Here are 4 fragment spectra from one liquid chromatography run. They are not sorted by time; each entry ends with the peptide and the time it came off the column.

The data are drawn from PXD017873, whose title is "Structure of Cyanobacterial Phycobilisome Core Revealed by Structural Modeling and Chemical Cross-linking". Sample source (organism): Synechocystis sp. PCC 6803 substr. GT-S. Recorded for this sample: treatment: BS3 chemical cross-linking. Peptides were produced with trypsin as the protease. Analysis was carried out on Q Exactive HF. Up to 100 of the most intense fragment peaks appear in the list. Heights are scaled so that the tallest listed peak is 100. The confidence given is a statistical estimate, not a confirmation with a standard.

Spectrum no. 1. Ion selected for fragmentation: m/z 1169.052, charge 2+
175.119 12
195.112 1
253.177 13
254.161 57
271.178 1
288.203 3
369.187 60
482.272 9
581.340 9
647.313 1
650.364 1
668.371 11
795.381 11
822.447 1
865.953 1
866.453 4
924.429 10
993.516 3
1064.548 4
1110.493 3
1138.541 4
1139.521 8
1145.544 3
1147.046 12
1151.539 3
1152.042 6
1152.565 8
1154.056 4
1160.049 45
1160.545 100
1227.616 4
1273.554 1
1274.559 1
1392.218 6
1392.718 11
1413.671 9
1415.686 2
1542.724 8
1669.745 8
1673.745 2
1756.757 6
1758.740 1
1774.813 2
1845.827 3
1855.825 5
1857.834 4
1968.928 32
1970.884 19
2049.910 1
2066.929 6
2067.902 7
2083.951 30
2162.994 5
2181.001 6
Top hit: RPDIVSPGGNAYGEEMTATCLR
Reliability: very high, 99%
Assigned peaks:
* 175.119 = y1
* 288.203 = y2
* 795.381 = y7
* 924.429 = y8
* 1110.493 = y10
* 1273.554 = y11
* 1669.745 = y16
* 1756.757 = y17
* 1855.825 = y18
* 1968.928 = y19
* 2083.951 = y20
* 2181.001 = y21
* 254.161 = b2
* 369.187 = b3
* 482.272 = b4
* 581.340 = b5
* 668.371 = b6
* 822.447 = b8
* 993.516 = b10
* 1064.548 = b11
* 1227.616 = b12
* 1413.671 = b14
* 1542.724 = b15
* 1673.745 = b16
* 1774.813 = b17
* 1845.827 = b18
* 2049.910 = b20
* 2162.994 = b21
* 271.178 = y2-NH3
* 647.313 = y6-NH3
* 2066.929 = y20-NH3
* 650.364 = b6-H2O
* 1160.049 = prec-H2O++
* 1160.545 = prec-NH3++
* 1274.559 = y11 isotope
Recorded at 53.3 min

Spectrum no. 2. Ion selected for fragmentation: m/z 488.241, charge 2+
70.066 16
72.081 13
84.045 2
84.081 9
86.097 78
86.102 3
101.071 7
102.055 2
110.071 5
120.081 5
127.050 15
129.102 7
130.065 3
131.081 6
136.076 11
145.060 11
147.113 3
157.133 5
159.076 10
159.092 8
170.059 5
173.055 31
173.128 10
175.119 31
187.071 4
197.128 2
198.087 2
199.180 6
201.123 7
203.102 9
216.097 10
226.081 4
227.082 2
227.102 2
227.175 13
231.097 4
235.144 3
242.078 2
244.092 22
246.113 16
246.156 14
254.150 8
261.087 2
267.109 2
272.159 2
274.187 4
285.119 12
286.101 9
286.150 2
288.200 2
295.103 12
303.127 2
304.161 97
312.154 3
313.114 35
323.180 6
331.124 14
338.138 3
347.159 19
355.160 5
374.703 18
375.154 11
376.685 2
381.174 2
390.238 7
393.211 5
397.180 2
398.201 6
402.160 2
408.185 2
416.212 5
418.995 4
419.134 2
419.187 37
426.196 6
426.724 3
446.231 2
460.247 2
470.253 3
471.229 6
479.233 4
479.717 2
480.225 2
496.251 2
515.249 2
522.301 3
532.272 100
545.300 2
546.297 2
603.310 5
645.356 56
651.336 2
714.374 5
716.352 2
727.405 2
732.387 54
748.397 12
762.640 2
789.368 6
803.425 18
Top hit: GDASILDER
Reliability: very high, 99%
Assigned peaks:
* 175.119 = y1
* 304.161 = y2
* 419.187 = y3
* 532.272 = y4
* 645.356 = y5
* 323.180 = y5++
* 732.387 = y6
* 803.425 = y7
* 173.055 = b2
* 244.092 = b3
* 331.124 = b4
* 286.150 = y2-H2O
* 402.160 = y3-NH3
* 515.249 = y4-NH3
* 714.374 = y6-H2O
* 393.211 = y7-H2O++
* 226.081 = b3-H2O
* 313.114 = b4-H2O
* 426.196 = b5-H2O
* 145.060 = a2
* 216.097 = a3
* 303.127 = a4
* 479.233 = prec-H2O++
* 131.081 = internal AS-CO
* 159.076 = internal AS
* 173.128 = internal SI-CO
* 187.071 = internal DA
* 199.180 = internal IL-CO
* 201.123 = internal SI
* 227.175 = internal IL
* 254.150 = internal ASI-H2O
* 272.159 = internal ASI
* 84.045 = E-H2O immonium
* 86.097 = L/I immonium
* 102.055 = E immonium
Recorded at 33.5 min

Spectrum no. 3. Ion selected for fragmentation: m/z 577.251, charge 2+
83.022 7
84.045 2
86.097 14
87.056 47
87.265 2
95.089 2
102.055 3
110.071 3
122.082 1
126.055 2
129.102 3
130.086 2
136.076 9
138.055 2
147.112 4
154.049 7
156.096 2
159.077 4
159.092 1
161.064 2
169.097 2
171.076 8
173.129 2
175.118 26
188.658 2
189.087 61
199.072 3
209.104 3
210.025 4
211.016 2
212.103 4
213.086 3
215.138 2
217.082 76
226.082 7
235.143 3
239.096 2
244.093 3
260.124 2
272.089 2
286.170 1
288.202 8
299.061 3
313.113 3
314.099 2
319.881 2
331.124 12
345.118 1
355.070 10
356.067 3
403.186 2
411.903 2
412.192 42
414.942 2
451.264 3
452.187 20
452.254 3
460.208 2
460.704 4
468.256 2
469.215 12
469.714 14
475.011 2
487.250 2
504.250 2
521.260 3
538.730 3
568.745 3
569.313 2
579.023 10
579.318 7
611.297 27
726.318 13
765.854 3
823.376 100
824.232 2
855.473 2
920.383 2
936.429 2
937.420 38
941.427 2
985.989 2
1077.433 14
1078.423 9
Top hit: SENPN[+0.9840]C[+57.0215]YIR
Reliability: very high, 99%
Assigned peaks:
* 175.118 = y1
* 288.202 = y2
* 451.264 = y3
* 611.297 = y4
* 726.318 = y5
* 823.376 = y6
* 412.192 = y6++
* 937.420 = y7
* 469.215 = y7++
* 217.082 = b2
* 331.124 = b3
* 920.383 = y7-NH3
* 460.704 = y7-NH3++
* 199.072 = b2-H2O
* 313.113 = b3-H2O
* 314.099 = b3-NH3
* 189.087 = a2
* 212.103 = internal NP
* 213.086 = internal PN[+0.9840]
* 226.082 = internal EN-H2O
* 244.093 = internal EN
* 84.045 = E-H2O immonium
* 86.097 = L/I immonium
* 87.056 = N immonium
* 102.055 = E immonium
* 136.076 = Y immonium
* 469.714 = y7++ isotope
Recorded at 32.5 min

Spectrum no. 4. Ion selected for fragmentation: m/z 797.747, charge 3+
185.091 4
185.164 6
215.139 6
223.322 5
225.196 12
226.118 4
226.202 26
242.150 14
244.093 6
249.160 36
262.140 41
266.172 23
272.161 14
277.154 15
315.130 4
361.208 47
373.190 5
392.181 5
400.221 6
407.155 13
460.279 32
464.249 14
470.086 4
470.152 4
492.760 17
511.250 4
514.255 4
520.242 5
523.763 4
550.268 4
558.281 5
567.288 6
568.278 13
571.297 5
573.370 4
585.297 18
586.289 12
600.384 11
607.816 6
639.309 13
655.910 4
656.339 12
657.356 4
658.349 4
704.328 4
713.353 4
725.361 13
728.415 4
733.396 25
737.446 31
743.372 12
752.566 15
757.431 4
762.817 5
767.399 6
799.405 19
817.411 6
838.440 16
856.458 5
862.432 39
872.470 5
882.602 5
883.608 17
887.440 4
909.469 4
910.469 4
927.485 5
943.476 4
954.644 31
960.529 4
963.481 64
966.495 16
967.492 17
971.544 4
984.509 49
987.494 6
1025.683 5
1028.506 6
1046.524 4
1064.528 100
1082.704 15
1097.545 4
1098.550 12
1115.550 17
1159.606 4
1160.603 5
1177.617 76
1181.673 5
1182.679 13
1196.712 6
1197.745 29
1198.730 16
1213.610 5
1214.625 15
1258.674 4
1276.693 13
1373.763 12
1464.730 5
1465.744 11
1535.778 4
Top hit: SALQNAASIAGMVLTTEC[+57.0215]IVVDK
Reliability: very high, 99%
Assigned peaks:
* 262.140 = y2
* 361.208 = y3
* 460.279 = y4
* 573.370 = y5
* 733.396 = y6
* 862.432 = y7
* 963.481 = y8
* 1064.528 = y9
* 1177.617 = y10
* 1276.693 = y11
* 1464.730 = y13
* 1535.778 = y14
* 272.161 = b3
* 400.221 = b4
* 514.255 = b5
* 585.297 = b6
* 656.339 = b7
* 743.372 = b8
* 856.458 = b9
* 927.485 = b10
* 984.509 = b11
* 1115.550 = b12
* 1214.625 = b13
* 1046.524 = y9-H2O
* 523.763 = y9-H2O++
* 1159.606 = y10-H2O
* 1160.603 = y10-NH3
* 1258.674 = y11-H2O
* 987.494 = y19-H2O++
* 567.288 = b6-H2O
* 568.278 = b6-NH3
* 639.309 = b7-NH3
* 725.361 = b8-H2O
* 838.440 = b9-H2O
* 909.469 = b10-H2O
* 910.469 = b10-NH3
* 966.495 = b11-H2O
* 967.492 = b11-NH3
* 1097.545 = b12-H2O
* 215.139 = internal LT
* 242.150 = internal LQ
* 373.190 = internal C[+57.0215]IV
Recorded at 88.9 min